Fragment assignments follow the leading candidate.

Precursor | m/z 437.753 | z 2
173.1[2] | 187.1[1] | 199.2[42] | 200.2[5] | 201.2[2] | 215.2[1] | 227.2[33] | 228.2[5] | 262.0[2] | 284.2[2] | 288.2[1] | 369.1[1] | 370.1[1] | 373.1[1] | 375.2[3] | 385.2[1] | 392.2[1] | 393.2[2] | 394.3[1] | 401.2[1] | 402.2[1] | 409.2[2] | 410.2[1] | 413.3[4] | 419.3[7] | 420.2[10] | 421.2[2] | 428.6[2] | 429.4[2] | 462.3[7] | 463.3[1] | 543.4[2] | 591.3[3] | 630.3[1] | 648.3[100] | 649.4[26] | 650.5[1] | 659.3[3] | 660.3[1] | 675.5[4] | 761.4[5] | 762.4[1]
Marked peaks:
262.0 → y2 +SR
375.2 → y3 +I
462.3 → y4 +S
591.3 → y5 +E
648.3 → y6 +G
761.4 → y7 +I
227.2 → b2 +II
284.2 → b3 +G
413.3 → b4 +E
199.2 → a2
463.3 → y4 13C
649.4 → y6 13C
762.4 → y7 13C
Assignment: IIGESISR
Estimated probability: 0.99
PTMs: none
Chemical formula: C37H67N11O13
Monoisotopic mass: 873.4920 Da
Intensity explained: 78%
Bonds covered: 6 of 7
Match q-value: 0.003
Termini: one end was not made by the enzyme
Residues whose order the peaks leave open: S7-R8

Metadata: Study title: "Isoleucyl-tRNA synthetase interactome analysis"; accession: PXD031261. The sample under study is from Homo sapiens. The sample: strain: HEK293T; material: cells; extract: anti-Flag affinity purification eluate, in-gel tryptic digest. Digestion enzyme: trypsin. The peptide ions were fragmented by CID; the mass spectrometer was Orbitrap Fusion Lumos. The fragment scans are low resolution (about ±0.5 m/z).